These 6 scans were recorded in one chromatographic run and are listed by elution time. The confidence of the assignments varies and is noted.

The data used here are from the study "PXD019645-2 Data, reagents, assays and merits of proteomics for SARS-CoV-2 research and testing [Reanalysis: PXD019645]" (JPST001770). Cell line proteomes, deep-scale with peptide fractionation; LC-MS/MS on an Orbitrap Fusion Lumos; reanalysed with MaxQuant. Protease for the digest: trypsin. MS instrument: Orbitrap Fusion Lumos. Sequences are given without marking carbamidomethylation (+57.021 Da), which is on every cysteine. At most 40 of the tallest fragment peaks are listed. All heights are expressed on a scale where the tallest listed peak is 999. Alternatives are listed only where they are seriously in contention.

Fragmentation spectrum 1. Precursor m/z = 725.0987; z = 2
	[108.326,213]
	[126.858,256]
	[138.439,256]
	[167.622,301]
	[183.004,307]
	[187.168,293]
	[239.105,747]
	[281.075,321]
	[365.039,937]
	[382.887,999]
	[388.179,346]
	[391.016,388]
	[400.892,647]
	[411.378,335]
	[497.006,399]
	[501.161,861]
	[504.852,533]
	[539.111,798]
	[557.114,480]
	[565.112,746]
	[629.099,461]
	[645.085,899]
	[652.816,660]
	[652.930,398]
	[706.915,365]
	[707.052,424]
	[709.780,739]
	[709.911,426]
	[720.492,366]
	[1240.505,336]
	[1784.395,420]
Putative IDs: not identified
Neutral mass: 1448.183 Da

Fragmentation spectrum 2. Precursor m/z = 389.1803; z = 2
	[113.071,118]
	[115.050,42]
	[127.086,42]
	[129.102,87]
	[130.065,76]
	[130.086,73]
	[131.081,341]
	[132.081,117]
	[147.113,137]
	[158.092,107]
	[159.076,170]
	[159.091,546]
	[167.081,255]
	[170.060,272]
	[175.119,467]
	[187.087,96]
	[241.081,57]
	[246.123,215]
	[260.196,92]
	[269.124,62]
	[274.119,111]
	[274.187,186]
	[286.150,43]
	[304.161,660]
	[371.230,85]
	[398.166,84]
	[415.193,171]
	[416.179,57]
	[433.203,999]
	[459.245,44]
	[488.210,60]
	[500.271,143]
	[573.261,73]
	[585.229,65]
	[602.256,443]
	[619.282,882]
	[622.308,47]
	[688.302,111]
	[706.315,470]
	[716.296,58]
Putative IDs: unassigned
Neutral mass: 776.346 Da

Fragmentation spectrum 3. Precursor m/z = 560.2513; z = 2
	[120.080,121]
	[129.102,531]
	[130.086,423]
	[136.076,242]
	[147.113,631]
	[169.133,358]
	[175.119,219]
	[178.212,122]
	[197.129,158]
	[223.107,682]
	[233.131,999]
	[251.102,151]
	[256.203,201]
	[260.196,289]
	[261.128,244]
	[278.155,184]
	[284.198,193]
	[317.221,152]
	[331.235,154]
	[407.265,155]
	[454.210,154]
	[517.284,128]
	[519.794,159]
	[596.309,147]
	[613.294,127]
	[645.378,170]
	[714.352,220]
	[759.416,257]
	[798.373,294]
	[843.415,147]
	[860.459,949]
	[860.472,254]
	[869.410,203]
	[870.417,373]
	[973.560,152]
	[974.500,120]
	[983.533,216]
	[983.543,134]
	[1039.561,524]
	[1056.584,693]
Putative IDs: unknown
Neutral mass: 1118.488 Da

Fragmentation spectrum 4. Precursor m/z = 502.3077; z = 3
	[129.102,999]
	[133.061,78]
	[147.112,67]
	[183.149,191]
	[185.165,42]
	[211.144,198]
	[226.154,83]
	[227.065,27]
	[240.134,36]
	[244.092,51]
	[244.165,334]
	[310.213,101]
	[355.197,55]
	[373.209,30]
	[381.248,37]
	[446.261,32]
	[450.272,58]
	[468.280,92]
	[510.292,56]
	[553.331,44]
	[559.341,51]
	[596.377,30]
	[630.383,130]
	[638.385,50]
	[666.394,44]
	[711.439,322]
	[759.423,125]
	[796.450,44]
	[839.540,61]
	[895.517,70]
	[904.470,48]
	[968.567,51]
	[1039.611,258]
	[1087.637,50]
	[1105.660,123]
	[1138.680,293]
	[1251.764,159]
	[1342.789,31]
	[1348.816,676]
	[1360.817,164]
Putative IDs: no peptide assigned
Neutral mass: 1503.901 Da

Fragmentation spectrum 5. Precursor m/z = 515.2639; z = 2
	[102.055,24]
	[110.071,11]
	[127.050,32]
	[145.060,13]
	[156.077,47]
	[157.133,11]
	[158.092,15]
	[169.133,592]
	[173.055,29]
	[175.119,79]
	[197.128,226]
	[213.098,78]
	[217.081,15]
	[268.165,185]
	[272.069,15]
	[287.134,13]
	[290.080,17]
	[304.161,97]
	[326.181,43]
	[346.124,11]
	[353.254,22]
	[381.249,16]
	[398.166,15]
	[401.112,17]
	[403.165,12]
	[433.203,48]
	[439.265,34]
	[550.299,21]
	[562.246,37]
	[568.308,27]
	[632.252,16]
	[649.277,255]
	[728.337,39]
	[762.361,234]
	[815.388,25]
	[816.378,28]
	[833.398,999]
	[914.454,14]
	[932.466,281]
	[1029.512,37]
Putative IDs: not identified
Neutral mass: 1028.513 Da

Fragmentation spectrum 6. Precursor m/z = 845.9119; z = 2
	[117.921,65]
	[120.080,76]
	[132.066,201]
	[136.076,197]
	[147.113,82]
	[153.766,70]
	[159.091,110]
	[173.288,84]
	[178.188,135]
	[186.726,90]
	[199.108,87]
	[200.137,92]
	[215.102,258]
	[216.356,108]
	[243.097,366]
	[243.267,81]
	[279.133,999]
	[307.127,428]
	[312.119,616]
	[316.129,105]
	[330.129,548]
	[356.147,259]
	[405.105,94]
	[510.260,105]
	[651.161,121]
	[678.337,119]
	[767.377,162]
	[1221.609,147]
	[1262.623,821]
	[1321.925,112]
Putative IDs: unassigned
Neutral mass: 1689.809 Da